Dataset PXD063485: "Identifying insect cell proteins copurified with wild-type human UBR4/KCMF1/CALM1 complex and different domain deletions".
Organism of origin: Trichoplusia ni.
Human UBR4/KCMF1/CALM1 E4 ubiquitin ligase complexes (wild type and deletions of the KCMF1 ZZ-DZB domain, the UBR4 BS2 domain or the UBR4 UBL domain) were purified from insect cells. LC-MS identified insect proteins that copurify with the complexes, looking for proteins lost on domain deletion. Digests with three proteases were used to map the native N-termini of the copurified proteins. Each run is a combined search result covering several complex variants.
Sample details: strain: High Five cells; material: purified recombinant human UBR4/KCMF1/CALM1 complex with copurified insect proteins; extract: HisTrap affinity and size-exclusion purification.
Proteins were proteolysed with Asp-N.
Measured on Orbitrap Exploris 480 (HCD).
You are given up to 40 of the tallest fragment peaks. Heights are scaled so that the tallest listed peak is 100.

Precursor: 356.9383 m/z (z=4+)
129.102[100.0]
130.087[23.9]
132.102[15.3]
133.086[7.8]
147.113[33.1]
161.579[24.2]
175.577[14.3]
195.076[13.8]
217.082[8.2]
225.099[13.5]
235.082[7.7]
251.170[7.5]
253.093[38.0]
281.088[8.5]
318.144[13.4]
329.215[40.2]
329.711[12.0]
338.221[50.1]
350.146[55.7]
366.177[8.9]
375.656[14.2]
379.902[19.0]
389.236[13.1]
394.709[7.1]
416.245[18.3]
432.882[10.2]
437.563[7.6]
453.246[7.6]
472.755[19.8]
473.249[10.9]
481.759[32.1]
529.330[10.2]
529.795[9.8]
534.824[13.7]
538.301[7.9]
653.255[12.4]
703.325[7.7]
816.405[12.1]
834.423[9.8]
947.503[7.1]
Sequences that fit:
  PDHLGDDMRKLK, secure, 99%
Chemical formula: C60H101N19O19S | Matched intensity: 67% | Protein match: 26S proteasome regulatory subunit 7 (LOC113499378, A0A7E5W5Z7) | Location: 2-13 | Species: Trichoplusia ni | Neutral mass: 1423.724 Da | Order not fixed by the main ion series: P1-H3, M8-L11
Ions assigned: 147.113 [y1] | 338.221 [y5^2] | 453.246 [y7^2] | 481.759 [y8^2] | 538.301 [y9^2] | 350.146 [b3] | 175.577 [b3^2] | 318.144 [b6^2] | 375.656 [b7^2] | 129.102 [y1-H2O] | 130.087 [y1-NH3] | 329.711 [y5-NH3^2] | 472.755 [y8-H2O^2] | 473.249 [y8-NH3^2] | 195.076 [b2-H2O] | 225.099 [int. DH-CO] | 253.093 [int. DH] | 366.177 [int. DHL] | 416.245 [int. MRK] | 529.330 [int. MRKL]